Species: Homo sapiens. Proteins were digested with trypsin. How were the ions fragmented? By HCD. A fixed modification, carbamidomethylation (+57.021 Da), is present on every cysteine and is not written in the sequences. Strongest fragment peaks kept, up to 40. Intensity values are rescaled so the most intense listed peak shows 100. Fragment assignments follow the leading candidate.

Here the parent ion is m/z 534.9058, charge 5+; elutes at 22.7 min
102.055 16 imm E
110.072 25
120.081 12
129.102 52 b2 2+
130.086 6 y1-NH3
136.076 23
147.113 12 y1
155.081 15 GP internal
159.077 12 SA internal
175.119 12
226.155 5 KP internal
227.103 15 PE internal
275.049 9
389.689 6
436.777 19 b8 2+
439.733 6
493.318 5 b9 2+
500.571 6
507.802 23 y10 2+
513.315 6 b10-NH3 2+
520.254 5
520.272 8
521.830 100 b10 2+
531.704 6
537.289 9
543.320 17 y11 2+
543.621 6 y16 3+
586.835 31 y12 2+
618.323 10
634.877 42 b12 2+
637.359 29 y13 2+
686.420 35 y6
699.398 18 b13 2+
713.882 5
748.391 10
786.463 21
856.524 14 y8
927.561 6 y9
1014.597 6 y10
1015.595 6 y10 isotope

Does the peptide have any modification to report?
No reportable modification.

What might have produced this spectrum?
  KKPRPPPALGPEETSASAGLPKKGEK 99%